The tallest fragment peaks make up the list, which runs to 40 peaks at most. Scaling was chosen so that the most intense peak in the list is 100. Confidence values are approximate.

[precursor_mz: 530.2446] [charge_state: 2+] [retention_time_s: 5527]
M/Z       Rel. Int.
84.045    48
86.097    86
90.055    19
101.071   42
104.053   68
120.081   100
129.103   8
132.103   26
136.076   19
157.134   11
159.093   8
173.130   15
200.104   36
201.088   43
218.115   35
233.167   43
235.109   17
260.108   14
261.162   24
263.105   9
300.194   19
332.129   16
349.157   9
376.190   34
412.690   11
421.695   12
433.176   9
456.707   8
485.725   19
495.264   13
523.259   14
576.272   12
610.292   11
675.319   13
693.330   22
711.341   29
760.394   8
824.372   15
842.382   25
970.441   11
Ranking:
1. FLDFSTMQA: almost certain
Modified residues: none | Elemental formula: C48H70N10O15S | Precursor mass error: +0.3 ppm | Explained intensity: 81% | Cleavages seen: 7 of 8 | Source protein: Protein PRRC2A (PRRC2A, P48634) | Location: 1901-1909 | Organism: Homo sapiens | Order not shown by the fragments: F1-L2
Peaks accounted for: 120.081 [imm F] | 86.097 [imm L/I] | 104.053 [imm M] | 84.045 [imm Q-NH3] | 233.167 [a2] | 201.088 [y2-NH3] | 101.071 [imm Q] | 200.104 [y2-H2O] | 218.115 [y2] | 376.190 [b3] | 711.341 [b6] | 842.382 [b7] | 261.162 [b2] | 693.330 [b6-H2O] | 90.055 [y1] | 235.109 [int(FS)] | 332.129 [y3-NH3] | 824.372 [b7-H2O] | 523.259 [b4] | 260.108 [int(MQ)] | 495.264 [a4] | 970.441 [b8] | 610.292 [b5] | 433.176 [y4-NH3] | 349.157 [y3] | 263.105 [int(DF)]

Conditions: The sample was taken from Homo sapiens. Conditions of this sample: run type: fraction series; strain: SK-N-MC expressing HLA-A*02:01; material: cells; health: Ewing sarcoma; treatment: interferon gamma; dose: 100 IU/mL; time: 24 h; extract: HLA class I peptides (bb7.2 immunoprecipitation); fraction: 6. Measurement was carried out with no protease digestion. The fragmentation method was HCD, and the measurements were made on Orbitrap Fusion.